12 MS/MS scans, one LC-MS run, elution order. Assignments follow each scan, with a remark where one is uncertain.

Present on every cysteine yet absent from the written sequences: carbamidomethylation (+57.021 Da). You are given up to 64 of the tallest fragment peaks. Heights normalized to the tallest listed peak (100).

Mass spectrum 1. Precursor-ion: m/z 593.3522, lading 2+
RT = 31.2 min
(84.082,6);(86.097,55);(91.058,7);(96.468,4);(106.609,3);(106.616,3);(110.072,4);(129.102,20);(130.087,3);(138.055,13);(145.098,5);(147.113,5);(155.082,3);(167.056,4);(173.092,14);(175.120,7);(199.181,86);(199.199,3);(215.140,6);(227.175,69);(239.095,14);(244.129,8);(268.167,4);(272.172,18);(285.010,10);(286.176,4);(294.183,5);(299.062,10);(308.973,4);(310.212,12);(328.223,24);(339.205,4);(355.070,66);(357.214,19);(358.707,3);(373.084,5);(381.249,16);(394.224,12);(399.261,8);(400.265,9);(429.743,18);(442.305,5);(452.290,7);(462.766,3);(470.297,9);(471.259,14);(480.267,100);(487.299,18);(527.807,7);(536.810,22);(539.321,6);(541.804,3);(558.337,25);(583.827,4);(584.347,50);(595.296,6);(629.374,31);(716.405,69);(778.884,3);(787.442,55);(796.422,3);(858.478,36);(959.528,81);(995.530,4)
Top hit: LLTAASAASKPR
Estimated confidence: very strong, 99%
Molecular formula: C51H92N16O16 | Error: +1.8 ppm | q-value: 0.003 | From protein: Short/branched chain specific acyl-CoA dehydrogenase, mitochondrial (WBGene00111958, A0A2A6BET4) | Residues: 19-30 | Order not fixed by the main ion series: none
What each peak is: 175.120 y1, 272.172 y2, 400.265 y3, 487.299 y4, 558.337 y5, 629.374 y6, 716.405 y7, 358.707 y7²⁺, 787.442 y8, 394.224 y8²⁺, 858.478 y9, 429.743 y9²⁺, 959.528 y10, 480.267 y10²⁺, 536.810 y11²⁺, 227.175 b2, 328.223 b3, 399.261 b4, 470.297 b5, 471.259 y10-H2O²⁺, 527.807 y11-H2O²⁺, 310.212 b3-H2O, 381.249 b4-H2O, 452.290 b5-H2O, 539.321 b6-H2O, 199.181 a2, 442.305 a5, 584.347 parent-H2O²⁺, 145.098 internal TA-CO, 155.082 internal TA-H2O, 173.092 internal TA, 215.140 internal LT, 244.129 internal TAA, 268.167 internal LTA-H2O, 286.176 internal LTA, 357.214 internal LTAA, 84.082 imm(K-NH3), 86.097 imm(L/I)

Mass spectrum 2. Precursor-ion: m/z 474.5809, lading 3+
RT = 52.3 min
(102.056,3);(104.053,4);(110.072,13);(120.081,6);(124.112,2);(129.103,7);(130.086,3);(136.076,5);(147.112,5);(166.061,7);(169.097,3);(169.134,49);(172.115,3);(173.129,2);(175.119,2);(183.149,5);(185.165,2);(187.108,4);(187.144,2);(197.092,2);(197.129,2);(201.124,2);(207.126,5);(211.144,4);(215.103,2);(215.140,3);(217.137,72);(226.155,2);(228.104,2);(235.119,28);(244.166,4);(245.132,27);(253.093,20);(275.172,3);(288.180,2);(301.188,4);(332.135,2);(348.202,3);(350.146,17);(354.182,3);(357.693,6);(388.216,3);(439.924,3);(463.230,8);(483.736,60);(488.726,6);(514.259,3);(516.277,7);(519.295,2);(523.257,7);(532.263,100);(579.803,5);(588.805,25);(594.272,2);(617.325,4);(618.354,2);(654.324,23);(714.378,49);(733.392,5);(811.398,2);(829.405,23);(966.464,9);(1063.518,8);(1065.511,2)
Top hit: IMLPHDPTGASGPK isolated at M+1
Estimated confidence: very strong, 99%
Molecular formula: C62H101N17O19S | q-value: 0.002 | From protein: 40S ribosomal protein S3 (WBGene00114199, A0A454XWB4) | Residues: 190-203 | Order not fixed by the main ion series: G9-A10
What each peak is: 147.112 y1, 244.166 y2, 301.188 y3, 388.216 y4, 516.277 y6, 617.325 y7, 714.378 y8, 357.693 y8²⁺, 829.405 y9, 966.464 y10, 483.736 y10²⁺, 1063.518 y11, 532.263 y11²⁺, 588.805 y12²⁺, 654.324 y13²⁺, 245.132 b2, 354.182 b6²⁺, 129.103 y1-H2O, 130.086 y1-NH3, 226.155 y2-H2O, 811.398 y9-H2O, 523.257 y11-H2O²⁺, 579.803 y12-H2O²⁺, 217.137 a2, 183.149 internal LP-CO, 207.126 internal PH-CO, 211.144 internal LP, 235.119 internal PH, 253.093 internal HD, 348.202 internal LPH, 350.146 internal PHD, 463.230 internal LPHD, 104.053 imm(M), 110.072 imm(H)

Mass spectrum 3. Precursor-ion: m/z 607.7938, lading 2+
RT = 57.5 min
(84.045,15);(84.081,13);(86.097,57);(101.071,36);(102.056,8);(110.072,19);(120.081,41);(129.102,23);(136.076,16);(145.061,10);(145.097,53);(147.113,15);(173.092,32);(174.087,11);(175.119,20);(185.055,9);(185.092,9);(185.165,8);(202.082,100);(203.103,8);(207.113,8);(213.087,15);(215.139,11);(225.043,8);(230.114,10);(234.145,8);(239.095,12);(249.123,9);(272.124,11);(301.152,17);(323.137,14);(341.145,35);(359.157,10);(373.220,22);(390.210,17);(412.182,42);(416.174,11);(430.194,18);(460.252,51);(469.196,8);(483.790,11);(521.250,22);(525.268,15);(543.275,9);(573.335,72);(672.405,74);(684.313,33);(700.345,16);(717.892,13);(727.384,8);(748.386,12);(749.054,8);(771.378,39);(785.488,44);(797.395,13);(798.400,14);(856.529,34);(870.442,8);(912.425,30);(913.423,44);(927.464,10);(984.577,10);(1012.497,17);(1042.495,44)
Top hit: SNVDLYMGTGR isolated at M+2
Estimated confidence: very strong, 99%
Molecular formula: C50H81N15O18S | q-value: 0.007 | From protein: Uncharacterized protein (WBGene00102280, A0A2A6CGN5) | Residues: 797-807 | Order not fixed by the main ion series: S1-N2, G8-G10
What each peak is: 175.119 y1, 390.210 y4, 521.250 y5, 684.313 y6, 797.395 y7, 912.425 y8, 202.082 b2, 301.152 b3, 416.174 b4, 185.055 b2-NH3, 174.087 a2, 86.097 imm(L/I), 136.076 imm(Y), 798.400 y7 13C, 913.423 y8 13C

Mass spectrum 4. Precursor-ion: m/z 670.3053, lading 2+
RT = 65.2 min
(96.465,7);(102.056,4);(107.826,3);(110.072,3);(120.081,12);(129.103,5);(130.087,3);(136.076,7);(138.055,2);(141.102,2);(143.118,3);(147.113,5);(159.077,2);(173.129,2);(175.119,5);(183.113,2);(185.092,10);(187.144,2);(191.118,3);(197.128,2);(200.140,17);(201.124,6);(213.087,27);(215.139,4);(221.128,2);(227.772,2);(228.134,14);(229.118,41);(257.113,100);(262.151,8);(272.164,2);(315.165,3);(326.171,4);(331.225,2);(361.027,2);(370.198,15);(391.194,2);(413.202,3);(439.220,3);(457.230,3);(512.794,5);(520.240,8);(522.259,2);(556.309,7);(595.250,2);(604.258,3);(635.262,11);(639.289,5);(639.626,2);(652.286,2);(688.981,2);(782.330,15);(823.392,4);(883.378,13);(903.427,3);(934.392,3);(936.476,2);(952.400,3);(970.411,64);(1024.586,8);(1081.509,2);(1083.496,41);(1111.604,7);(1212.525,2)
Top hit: (+26)-TEISTFDEESR
Estimated confidence: moderate, 70%
Lower-ranked matches: another sequence or form, very weak, 30%
What each peak is: 175.119 y1, 262.151 y2, 391.194 y3, 520.240 y4, 635.262 y5, 782.330 y6, 883.378 y7, 970.411 y8, 1083.496 y9, 257.113 b2, 370.198 b3, 457.230 b4, 952.400 y8-H2O, 439.220 b4-H2O, 229.118 a2, 173.129 internal IS-CO, 183.113 internal IS-H2O, 201.124 internal IS, 102.056 imm(E), 120.081 imm(F)

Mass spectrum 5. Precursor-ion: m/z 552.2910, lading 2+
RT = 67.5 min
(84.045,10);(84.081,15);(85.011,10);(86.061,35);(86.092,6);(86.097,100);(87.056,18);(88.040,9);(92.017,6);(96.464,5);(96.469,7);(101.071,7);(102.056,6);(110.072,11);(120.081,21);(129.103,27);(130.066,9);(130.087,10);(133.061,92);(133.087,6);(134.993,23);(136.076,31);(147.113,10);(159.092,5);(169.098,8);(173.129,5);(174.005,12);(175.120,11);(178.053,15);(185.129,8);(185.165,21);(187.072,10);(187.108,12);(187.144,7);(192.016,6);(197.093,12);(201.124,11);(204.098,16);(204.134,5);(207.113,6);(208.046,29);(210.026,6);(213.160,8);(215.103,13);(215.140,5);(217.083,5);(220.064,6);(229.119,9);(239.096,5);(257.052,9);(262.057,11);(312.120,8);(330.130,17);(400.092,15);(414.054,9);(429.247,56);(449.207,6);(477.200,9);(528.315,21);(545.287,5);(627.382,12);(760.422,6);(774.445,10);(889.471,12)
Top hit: (ac)-ATDFVVPGAGK
Estimated confidence: strong, 85%
Lower-ranked matches: another sequence or form, very weak, 15%
Molecular formula: C50H78N12O16 | Error: +1.4 ppm | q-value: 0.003 | Order not fixed by the main ion series: A1-T2, P7-A9
What each peak is: 147.113 y1, 204.134 y2, 429.247 y5, 528.315 y6, 627.382 y7, 774.445 y8, 889.471 y9, 215.103 b2, 330.130 b3, 477.200 b4, 129.103 y1-H2O, 130.087 y1-NH3, 197.093 b2-H2O, 312.120 b3-H2O, 86.061 a1, 187.108 a2, 84.081 imm(K-NH3), 88.040 imm(D), 120.081 imm(F)

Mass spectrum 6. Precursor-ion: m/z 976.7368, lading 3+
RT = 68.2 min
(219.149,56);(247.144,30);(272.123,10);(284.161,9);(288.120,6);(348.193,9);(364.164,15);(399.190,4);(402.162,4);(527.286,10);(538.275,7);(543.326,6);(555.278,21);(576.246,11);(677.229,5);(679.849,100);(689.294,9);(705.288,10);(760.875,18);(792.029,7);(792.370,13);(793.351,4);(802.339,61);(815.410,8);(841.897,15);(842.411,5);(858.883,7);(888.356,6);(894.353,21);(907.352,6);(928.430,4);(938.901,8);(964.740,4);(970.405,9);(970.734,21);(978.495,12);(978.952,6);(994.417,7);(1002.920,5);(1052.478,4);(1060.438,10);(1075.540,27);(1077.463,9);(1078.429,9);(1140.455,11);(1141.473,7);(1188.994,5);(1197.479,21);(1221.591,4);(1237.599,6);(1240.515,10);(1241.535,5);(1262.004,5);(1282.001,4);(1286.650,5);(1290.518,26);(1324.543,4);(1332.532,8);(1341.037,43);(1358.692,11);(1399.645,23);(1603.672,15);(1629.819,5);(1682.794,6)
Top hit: FVTGENCDQCIPEHYGLSDEPDGCK isolated at M+1
Estimated confidence: very strong, 99%
Molecular formula: C121H179N33O46S3 | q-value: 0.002 | From protein: Lam-1 (WBGene00098403, A0A2A6CB13) | Residues: 426-450 | Order not fixed by the main ion series: F1-V2, P12-E13, G16-L17, S18-D19, P21-D22, G23-K25
What each peak is: 364.164 y3, 576.246 y5, 705.288 y6, 907.352 y8, 1077.463 y10, 1240.515 y11, 689.294 y12²⁺, 1603.672 y14, 802.339 y14²⁺, 858.883 y15²⁺, 938.901 y16²⁺, 1002.920 y17²⁺, 1060.438 y18²⁺, 1140.455 y19²⁺, 1197.479 y20²⁺, 1262.004 y21²⁺, 1290.518 y22²⁺, 1341.037 y23²⁺, 894.353 y23³⁺, 247.144 b2, 348.193 b3, 1324.543 b11, 994.417 y17-NH3²⁺, 1282.001 y22-NH3²⁺, 1332.532 y23-NH3²⁺, 219.149 a2, 970.405 parent-H2O³⁺, 970.734 parent-NH3³⁺, 288.120 internal TGE, 402.162 internal TGEN

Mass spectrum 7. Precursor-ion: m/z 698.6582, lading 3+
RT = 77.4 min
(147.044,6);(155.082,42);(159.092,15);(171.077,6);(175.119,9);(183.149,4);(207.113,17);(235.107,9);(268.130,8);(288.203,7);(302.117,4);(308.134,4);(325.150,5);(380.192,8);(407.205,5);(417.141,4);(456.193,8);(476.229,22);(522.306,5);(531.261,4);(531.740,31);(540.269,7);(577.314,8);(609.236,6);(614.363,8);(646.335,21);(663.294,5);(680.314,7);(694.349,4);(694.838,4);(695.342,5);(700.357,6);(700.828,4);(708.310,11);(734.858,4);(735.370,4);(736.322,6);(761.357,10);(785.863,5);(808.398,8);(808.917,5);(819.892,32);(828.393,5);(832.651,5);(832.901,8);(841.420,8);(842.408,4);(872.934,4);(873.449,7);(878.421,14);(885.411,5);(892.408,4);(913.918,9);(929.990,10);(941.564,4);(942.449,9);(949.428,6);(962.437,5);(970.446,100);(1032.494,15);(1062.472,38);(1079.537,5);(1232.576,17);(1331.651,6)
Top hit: GPP(ox)GMP(ox)GHVGLP(ox)GMDGLP(ox)GMR
Estimated confidence: moderate, 65%
Lower-ranked matches: GPP(ox)GMP(ox)GHVGLP(ox)GMDGLPGM(ox)R, very weak, 10%; another sequence or form, very weak, 25%
The doubt is over which residue is modified.
What each peak is for the first candidate: 175.119 y1, 476.229 y4, 646.335 y6, 761.357 y7, 892.408 y8, 949.428 y9, 1062.472 y10, 531.740 y10²⁺, 1232.576 y12, 1331.651 y13, 734.858 y14²⁺, 819.892 y16²⁺, 885.411 y17²⁺, 913.918 y18²⁺, 970.446 y19²⁺, 155.082 b2, 268.130 b3, 325.150 b4, 456.193 b5, 1032.494 b11, 171.077 internal P(ox)G, 302.117 internal P(ox)GM, 308.134 internal P(ox)GH, 407.205 internal P(ox)GHV, 577.314 internal P(ox)GHVGL

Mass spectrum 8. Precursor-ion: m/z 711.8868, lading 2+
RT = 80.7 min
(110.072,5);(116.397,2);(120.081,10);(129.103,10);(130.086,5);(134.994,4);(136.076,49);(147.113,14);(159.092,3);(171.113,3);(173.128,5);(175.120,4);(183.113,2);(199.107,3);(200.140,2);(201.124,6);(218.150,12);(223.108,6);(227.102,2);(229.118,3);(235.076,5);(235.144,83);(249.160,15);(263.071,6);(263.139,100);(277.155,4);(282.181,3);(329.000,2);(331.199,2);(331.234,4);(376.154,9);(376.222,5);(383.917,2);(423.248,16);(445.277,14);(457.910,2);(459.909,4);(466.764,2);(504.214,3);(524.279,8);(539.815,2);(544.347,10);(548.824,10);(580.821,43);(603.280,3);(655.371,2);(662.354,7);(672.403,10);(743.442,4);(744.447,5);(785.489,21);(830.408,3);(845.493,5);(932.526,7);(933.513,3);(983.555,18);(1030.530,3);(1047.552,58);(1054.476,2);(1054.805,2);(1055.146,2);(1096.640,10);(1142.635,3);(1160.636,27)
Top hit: VYIN(deam)M(ox)LQVNLAK
Estimated confidence: very strong, 99%
Molecular formula: C64H107N15O19S | Error: +0.1 ppm | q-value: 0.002 | Order not fixed by the main ion series: none
What each peak is: 147.113 y1, 218.150 y2, 331.234 y3, 445.277 y4, 544.347 y5, 672.403 y6, 785.489 y7, 932.526 y8, 466.764 y8²⁺, 1047.552 y9, 524.279 y9²⁺, 1160.636 y10, 580.821 y10²⁺, 662.354 y11²⁺, 263.139 b2, 376.222 b3, 129.103 y1-H2O, 130.086 y1-NH3, 200.140 y2-H2O, 201.124 y2-NH3, 983.555 y9-CH4SO, 1030.530 y9-NH3, 1096.640 y10-CH4SO, 548.824 y10-CH4SO²⁺, 235.144 a2, 229.118 internal IN(deam), 235.076 internal N(deam)M(ox)-CO, 249.160 internal YI-CO, 263.071 internal N(deam)M(ox), 277.155 internal YI, 376.154 internal IN(deam)M(ox), 504.214 internal N(deam)M(ox)LQ, 136.076 imm(Y)

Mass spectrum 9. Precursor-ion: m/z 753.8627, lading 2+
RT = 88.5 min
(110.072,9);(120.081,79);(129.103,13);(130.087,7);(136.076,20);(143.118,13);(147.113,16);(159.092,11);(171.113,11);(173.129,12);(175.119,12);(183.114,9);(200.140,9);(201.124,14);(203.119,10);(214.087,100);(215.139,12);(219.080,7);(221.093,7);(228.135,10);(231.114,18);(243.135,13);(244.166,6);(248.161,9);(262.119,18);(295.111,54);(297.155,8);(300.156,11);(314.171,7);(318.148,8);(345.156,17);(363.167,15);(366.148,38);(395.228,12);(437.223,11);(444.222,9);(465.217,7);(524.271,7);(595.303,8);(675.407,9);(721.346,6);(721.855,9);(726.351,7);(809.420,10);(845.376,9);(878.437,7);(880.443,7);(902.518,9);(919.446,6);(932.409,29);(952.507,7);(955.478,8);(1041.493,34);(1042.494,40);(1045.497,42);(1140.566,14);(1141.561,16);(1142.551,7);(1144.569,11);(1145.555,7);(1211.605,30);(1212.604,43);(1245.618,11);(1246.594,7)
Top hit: FM(ox)AVSDLMAEFTK isolated at M+1
Estimated confidence: strong, 90%
Molecular formula: C67H104N14O21S2 | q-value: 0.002 | From protein: Cand-1 (WBGene00280363, A0A2A6C1F5) | Residues: 104-116 | Order not fixed by the main ion series: F1-M2, S5-L7
What each peak is: 147.113 y1, 248.161 y2, 395.228 y3, 524.271 y4, 595.303 y5, 726.351 y6, 1041.493 y9, 1140.566 y10, 1211.605 y11, 295.111 b2, 366.148 b3, 465.217 b4, 129.103 y1-H2O, 130.087 y1-NH3, 231.114 b2-CH4SO, 437.223 a4, 318.148 internal M(ox)AV, 120.081 imm(F), 1042.494 y9 13C, 1141.561 y10 13C, 1212.604 y11 13C

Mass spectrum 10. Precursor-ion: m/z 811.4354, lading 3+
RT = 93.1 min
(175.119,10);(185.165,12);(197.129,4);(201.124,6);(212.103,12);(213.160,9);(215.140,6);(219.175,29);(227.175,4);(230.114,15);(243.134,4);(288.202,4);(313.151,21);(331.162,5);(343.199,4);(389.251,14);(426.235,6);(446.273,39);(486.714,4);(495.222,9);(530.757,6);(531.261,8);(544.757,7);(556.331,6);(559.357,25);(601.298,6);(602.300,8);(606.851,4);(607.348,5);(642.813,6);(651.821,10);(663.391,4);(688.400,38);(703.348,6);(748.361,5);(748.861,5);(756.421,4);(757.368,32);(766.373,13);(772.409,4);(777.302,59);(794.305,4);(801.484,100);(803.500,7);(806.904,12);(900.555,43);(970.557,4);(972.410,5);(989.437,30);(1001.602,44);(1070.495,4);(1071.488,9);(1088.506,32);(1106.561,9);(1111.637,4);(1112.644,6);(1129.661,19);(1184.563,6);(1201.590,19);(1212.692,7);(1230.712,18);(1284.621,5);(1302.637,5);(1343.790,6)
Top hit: VLGNM(ox)ATGNDVLTQTVIELGTLR isolated at M+1
Estimated confidence: very strong, 99%
Molecular formula: C103H179N29O36S | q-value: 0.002 | From protein: Importin subunit alpha (WBGene00274263, A0A2A6BMB6) | Residues: 346-368 | Order not fixed by the main ion series: V1-L2, G3-M5, G8-D10
What each peak is: 175.119 y1, 288.202 y2, 389.251 y3, 446.273 y4, 559.357 y5, 688.400 y6, 801.484 y7, 900.555 y8, 1001.602 y9, 1129.661 y10, 1230.712 y11, 1343.790 y12, 213.160 b2, 531.261 b5, 602.300 b6, 703.348 b7, 989.437 b10, 1088.506 b11, 1201.590 b12, 1302.637 b13, 556.331 y10-H2O²⁺, 1212.692 y11-H2O, 606.851 y11-H2O²⁺, 607.348 y11-NH3²⁺, 663.391 y12-H2O²⁺, 972.410 b10-NH3, 1070.495 b11-H2O, 1071.488 b11-NH3, 1184.563 b12-NH3, 1284.621 b13-H2O, 185.165 a2, 197.129 internal LT-H2O, 201.124 internal TV, 212.103 internal TQ-H2O, 215.140 internal LT, 230.114 internal TQ, 243.134 internal IE, 313.151 internal TQT-H2O, 331.162 internal TQT, 343.199 internal LTQ

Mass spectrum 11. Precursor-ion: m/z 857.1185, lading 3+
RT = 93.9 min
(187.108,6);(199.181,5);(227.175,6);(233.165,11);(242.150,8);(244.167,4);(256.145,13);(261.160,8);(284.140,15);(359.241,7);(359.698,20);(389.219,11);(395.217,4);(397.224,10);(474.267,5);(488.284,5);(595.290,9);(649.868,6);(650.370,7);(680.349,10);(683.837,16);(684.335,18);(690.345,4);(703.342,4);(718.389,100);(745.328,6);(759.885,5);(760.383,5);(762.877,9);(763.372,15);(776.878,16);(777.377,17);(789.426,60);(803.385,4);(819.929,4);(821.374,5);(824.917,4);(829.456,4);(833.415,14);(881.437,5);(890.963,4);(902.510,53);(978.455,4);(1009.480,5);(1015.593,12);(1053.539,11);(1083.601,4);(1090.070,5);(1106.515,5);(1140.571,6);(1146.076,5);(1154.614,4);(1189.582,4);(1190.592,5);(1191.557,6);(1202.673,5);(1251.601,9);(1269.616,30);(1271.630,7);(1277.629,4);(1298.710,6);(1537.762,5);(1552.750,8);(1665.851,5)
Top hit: FLQVEADHLSEPWLLAPFDIAR isolated at M+2
Estimated confidence: very strong, 99%
Molecular formula: C121H179N29O33 | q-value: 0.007 | From protein: Csn-1 (WBGene00099100, A0A2A6C0F5) | Residues: 481-502 | Order not fixed by the main ion series: F1-L2, E5-D7, H8-L9, P17-F18, I20-R22
What each peak is: 359.241 y3, 474.267 y4, 718.389 y6, 359.698 y6²⁺, 789.426 y7, 395.217 y7²⁺, 902.510 y8, 1015.593 y9, 649.868 y11²⁺, 1090.070 y19²⁺, 261.160 b2, 389.219 b3, 488.284 b4, 803.385 b7, 1053.539 b9, 1140.571 b10, 1269.616 b11, 683.837 b12²⁺, 1552.750 b13, 776.878 b13²⁺, 833.415 b14²⁺, 1251.601 b11-H2O, 881.437 b15-NH3²⁺, 233.165 a2, 199.181 internal LL-CO, 227.175 internal LL, 242.150 internal LQ, 256.145 internal PW-CO, 284.140 internal PW, 397.224 internal PWL, 650.370 y11²⁺ 13C, 684.335 b12²⁺ 13C, 777.377 b13²⁺ 13C

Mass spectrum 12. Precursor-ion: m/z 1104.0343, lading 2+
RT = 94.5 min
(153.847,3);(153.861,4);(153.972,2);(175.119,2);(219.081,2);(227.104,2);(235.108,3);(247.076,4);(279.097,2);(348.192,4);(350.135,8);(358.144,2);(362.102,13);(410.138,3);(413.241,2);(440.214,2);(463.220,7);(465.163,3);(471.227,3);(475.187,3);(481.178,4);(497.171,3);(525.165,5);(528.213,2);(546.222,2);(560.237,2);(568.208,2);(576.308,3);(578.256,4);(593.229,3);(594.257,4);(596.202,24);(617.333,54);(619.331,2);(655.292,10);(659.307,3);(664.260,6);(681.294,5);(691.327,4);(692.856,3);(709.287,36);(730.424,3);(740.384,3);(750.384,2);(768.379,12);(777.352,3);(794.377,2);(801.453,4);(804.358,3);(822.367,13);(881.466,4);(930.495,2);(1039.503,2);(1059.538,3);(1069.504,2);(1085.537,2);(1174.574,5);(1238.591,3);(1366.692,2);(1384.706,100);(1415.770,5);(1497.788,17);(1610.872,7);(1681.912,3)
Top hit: DMDYALLPIDEEAIPEMIK isolated at M+1
Estimated confidence: strong, 90%
Molecular formula: C98H156N20O33S2 | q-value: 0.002 | Order not fixed by the main ion series: D1-M2, P8-I9, P15-K19
What each peak is: 617.333 y5, 730.424 y6, 801.453 y7, 930.495 y8, 1059.538 y9, 1174.574 y10, 1384.706 y12, 692.856 y12²⁺, 1497.788 y13, 1610.872 y14, 1681.912 y15, 247.076 b2, 362.102 b3, 525.165 b4, 596.202 b5, 709.287 b6, 822.367 b7, 1366.692 y12-H2O, 804.358 b7-H2O, 219.081 a2, 497.171 a4, 568.208 a5, 681.294 a6, 794.377 a7, 227.104 internal PE, 235.108 internal YA, 279.097 internal DY, 348.192 internal YAL, 350.135 internal DYA, 358.144 internal PEM, 410.138 internal MDY, 463.220 internal DYAL, 471.227 internal IPEM, 481.178 internal MDYA, 655.292 internal PIDEEA

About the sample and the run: The study covers Caenorhabditis briggsae and Pristionchus pacificus. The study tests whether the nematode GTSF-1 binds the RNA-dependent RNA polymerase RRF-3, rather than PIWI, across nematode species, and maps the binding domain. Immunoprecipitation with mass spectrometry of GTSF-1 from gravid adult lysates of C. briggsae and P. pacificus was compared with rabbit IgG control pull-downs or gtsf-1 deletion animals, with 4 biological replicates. Conditions of this sample: material: whole animals (gravid adults); genotype: wild type; treatment: IgG control (rabbit IgG); time: adult; extract: immunoprecipitation. enzyme=trypsin. Which instrument and fragmentation? Q Exactive Plus and HCD.